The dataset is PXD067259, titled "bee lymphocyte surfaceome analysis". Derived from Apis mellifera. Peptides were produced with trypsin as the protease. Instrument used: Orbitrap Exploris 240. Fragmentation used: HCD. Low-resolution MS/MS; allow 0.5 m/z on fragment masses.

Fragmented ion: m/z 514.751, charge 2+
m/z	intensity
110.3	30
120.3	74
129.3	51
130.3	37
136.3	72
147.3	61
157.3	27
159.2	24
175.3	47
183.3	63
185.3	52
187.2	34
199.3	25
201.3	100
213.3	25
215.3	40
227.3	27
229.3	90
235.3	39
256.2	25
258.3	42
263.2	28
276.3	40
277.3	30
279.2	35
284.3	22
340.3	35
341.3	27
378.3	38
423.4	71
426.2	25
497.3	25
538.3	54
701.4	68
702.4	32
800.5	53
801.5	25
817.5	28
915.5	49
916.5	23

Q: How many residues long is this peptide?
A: 8 residues.

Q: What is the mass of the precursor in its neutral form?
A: The m/z less the proton mass (1.00728), all multiplied by 2, is 1027.487 Da.

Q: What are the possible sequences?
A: LDVYDFEK
Match confidence: 99%

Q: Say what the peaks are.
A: y1 147.3 | y2 276.3 | y3 423.4 | y4 538.3 | y5 701.4 | y6 800.5 | y7 915.5 | b2 229.3 | y1-H2O 129.3 | a2 201.3 | imm. F 120.3 | imm. Y 136.3 | y5 M+1 702.4 | y6 M+1 801.5 | y7 M+1 916.5